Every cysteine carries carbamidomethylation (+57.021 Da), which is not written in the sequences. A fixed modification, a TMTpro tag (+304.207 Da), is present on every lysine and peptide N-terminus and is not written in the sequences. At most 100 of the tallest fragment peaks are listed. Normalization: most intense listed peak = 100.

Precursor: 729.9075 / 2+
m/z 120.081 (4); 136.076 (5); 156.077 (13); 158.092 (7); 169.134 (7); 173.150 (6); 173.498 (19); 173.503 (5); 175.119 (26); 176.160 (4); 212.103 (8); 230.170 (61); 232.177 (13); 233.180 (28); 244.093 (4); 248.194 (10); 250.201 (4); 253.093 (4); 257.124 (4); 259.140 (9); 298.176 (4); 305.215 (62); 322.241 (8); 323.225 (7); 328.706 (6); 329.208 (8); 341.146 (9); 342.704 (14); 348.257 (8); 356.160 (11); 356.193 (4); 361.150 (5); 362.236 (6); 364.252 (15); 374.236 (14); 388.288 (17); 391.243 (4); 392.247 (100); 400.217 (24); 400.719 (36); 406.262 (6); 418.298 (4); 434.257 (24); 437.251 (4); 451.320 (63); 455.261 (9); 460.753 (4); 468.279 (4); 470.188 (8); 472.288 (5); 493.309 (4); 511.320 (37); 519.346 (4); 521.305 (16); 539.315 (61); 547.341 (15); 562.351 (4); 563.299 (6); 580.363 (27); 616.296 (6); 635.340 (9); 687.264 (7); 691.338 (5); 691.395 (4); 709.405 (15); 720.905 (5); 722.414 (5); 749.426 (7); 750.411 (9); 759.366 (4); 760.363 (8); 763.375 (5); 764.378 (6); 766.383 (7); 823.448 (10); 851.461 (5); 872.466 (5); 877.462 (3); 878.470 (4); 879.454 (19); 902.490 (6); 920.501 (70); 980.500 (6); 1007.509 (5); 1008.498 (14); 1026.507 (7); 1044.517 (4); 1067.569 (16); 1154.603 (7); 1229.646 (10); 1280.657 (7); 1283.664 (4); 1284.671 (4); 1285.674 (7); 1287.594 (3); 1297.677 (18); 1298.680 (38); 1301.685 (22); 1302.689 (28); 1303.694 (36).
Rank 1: SFPNEEK
Match confidence: 0.99
Modifications: only the fixed ones; Monoisotopic mass: 1457.8011 Da; Mass error: -0.5 ppm; Share of listed intensity explained: 44%; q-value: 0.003; Protein's organism: Rattus norvegicus; Observed mass: 1457.800 Da; Residues the ladder does not order: none
Peak labels: 120.081 [immonium F]; 305.215 [whole tag]; 341.146 [int. PNE]; 364.252 [a(1)]; 392.247 [b(1)]; 451.320 [y(1)]; 460.753 [y(5)^2]; 470.188 [int. PNEE]; 511.320 [a(2)]; 521.305 [b(2)-H2O]; 539.315 [b(2)]; 562.351 [y(2)-H2O]; 580.363 [y(2)]; 691.395 [y(3)-H2O]; 709.405 [y(3)]; 720.905 [precursor-H2O^2]; 722.414 [a(4)]; 750.411 [b(4)]; 823.448 [y(4)]; 851.461 [a(5)]; 879.454 [b(5)]; 902.490 [y(5)-H2O]; 920.501 [y(5)]; 980.500 [a(6)]; 1008.498 [b(6)]; 1067.569 [y(6)]

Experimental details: Source organism: Rattus norvegicus. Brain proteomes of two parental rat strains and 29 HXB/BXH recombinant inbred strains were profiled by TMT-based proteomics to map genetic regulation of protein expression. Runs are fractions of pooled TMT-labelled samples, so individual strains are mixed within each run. Experimental condition: material: whole brain. Digestion of the proteins employed trypsin. Fragmentation: HCD; instrument: Orbitrap Fusion.